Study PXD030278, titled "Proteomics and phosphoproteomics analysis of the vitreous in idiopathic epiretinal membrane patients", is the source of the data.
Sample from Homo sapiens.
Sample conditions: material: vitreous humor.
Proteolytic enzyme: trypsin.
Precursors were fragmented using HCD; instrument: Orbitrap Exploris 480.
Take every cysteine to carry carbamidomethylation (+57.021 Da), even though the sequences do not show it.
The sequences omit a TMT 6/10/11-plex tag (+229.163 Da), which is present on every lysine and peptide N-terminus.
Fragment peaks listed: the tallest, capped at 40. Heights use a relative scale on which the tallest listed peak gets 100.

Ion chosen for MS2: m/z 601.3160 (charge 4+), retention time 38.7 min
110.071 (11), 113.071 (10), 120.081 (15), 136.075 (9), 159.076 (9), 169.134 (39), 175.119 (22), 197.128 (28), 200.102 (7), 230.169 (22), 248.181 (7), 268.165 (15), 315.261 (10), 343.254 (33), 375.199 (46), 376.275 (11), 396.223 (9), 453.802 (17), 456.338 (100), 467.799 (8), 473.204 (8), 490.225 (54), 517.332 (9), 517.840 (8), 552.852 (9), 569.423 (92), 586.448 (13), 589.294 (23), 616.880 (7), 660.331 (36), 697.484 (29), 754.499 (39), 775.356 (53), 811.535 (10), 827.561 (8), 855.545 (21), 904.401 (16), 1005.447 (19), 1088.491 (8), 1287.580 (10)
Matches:
* ILLQGTPVAQM(ox)TEDAVDAER (very high)
Modified residues: oxidation on M11
Chemical formula: C99[13C]4H173N26[15N]O36S
Calculated mass: 2401.2362 Da
Error: -0.5 ppm
Protein: Complement C3 (C3, P01024)
Neutral mass: 2401.235 Da
Fragment matches:
110.071 11 ?
113.071 10 ?
120.081 15 ?
136.075 9 ?
159.076 9 internal GT
169.134 39 internal PV-CO
175.119 22 y1
197.128 28 internal PV
200.102 7 internal AQ
230.169 22 intact tag
248.181 7 ?
268.165 15 internal PVA
315.261 10 a1
343.254 33 b1
375.199 46 y3
376.275 11 ?
396.223 9 internal PVAQ
453.802 17 ?
456.338 100 b2
467.799 8 ?
473.204 8 y4-NH3
490.225 54 y4
517.332 9 ?
517.840 8 ?
552.852 9 ?
569.423 92 b3
586.448 13 ?
589.294 23 y5
616.880 7 ?
660.331 36 y6
697.484 29 b4
754.499 39 b5
775.356 53 y7
811.535 10 ?
827.561 8 a6
855.545 21 b6
904.401 16 y8
1005.447 19 y9
1088.491 8 y10-CH4SO
1287.580 10 y12-CH4SO